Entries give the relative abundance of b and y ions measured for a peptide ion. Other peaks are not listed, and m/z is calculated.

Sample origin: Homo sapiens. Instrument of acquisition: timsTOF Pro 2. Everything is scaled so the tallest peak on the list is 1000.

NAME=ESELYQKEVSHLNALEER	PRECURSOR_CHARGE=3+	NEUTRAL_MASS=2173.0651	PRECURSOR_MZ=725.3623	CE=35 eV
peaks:
peak 459.209 923 (b4)
peak 665.817 1000 (b11(2+))
peak 731.368 725 (y6)
peak 776.908 561 (y13(2+))
peak 814.899 791 (b14(2+))
peak 844.452 802 (y7)
peak 858.439 583 (y14(2+))
peak 878.425 209 (b7)
peak 981.511 561 (y8)
peak 1023.019 450 (y17(2+))
peak 1068.543 539 (y9)
peak 1167.612 517 (y10)
$$$$

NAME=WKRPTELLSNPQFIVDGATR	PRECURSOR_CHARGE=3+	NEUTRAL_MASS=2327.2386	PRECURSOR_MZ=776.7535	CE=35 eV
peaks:
peak 276.167 584 (y2)
peak 404.225 348 (y4)
peak 512.801 248 (b8(2+))
peak 519.252 503 (y5)
peak 552.296 609 (y10(2+))
peak 556.317 466 (b9(2+))
peak 609.317 596 (y11(2+))
peak 613.338 677 (b10(2+))
peak 618.321 813 (y6)
peak 652.833 627 (y12(2+))
peak 661.864 354 (b11(2+))
peak 709.375 633 (y13(2+))
peak 725.894 497 (b12(2+))
peak 731.405 565 (y7)
peak 798.426 360 (b6)
peak 799.428 379 (b13(2+))
peak 855.970 541 (b14(2+))
peak 878.473 1000 (y8)
peak 905.504 397 (b15(2+))
peak 911.510 366 (b7)
peak 963.018 516 (b16(2+))
peak 1006.532 571 (y9)
peak 1007.539 546 (y18(2+))
peak 1024.594 447 (b8)
peak 1103.584 472 (y10)
peak 1111.626 416 (b9)
peak 1217.627 273 (y11)
peak 1225.669 379 (b10)
peak 1304.659 248 (y12)
peak 1417.743 292 (y13)
$$$$

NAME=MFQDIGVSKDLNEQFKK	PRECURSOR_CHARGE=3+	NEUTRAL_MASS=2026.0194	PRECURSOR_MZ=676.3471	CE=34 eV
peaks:
peak 275.208 562 (y2)
peak 407.175 393 (b3)
peak 522.202 433 (b4)
peak 575.317 438 (y9(2+))
peak 618.833 635 (y10(2+))
peak 635.286 405 (b5)
peak 668.367 371 (y11(2+))
peak 679.377 225 (y5)
peak 692.307 303 (b6)
peak 696.878 983 (y12(2+))
peak 753.420 270 (y13(2+))
peak 791.376 365 (b7)
peak 793.420 405 (y6)
peak 803.383 472 (b14(2+))
peak 810.933 837 (y14(2+))
peak 874.963 1000 (y15(2+))
peak 906.504 371 (y7)
peak 948.497 472 (y16(2+))
peak 1021.531 51 (y8)
peak 1149.626 354 (y9)
peak 1236.658 315 (y10)
peak 1335.727 242 (y11)
peak 1392.748 56 (y12)
$$$$